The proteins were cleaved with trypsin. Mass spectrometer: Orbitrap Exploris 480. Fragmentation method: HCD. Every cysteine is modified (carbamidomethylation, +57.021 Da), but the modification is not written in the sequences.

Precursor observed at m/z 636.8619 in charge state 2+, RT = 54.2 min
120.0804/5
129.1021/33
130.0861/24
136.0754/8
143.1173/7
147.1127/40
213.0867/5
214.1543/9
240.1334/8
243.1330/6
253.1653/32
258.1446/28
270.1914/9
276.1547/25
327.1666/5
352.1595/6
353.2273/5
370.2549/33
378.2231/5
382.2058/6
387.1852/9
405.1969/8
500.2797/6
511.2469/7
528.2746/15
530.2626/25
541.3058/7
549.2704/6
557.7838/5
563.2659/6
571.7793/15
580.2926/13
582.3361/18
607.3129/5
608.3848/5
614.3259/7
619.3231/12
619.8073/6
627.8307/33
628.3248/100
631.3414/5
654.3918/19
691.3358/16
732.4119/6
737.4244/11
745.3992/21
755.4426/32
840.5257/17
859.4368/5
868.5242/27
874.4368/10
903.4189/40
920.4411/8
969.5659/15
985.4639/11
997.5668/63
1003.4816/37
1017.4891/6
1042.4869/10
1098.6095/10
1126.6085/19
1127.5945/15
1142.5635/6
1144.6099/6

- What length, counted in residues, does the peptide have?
  11 residues in total.

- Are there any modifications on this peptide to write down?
  No.

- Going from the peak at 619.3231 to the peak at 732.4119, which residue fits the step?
  Gap 113.0888: leucine or isoleucine (L/I), residue mass 113.0841.

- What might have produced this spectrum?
  AARELLTLEEK, confident, 99%

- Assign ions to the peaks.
  * 147.11 = y1
* 276.15 = y2
* 405.20 = y3
* 619.32 = y5
* 732.41 = y6
* 541.31 = b5
* 654.39 = b6
* 755.44 = b7
* 378.22 = b7 2+
* 868.52 = b8
* 997.57 = b9
* 1126.61 = b10
* 129.10 = y1-H2O
* 130.09 = y1-NH3
* 258.14 = y2-H2O
* 387.19 = y3-H2O
* 737.42 = b7-H2O
* 840.53 = a8
* 969.57 = a9
* 1098.61 = a10

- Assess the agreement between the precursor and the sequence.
  Against the calculated m/z of 636.8615, the error is +0.6 ppm.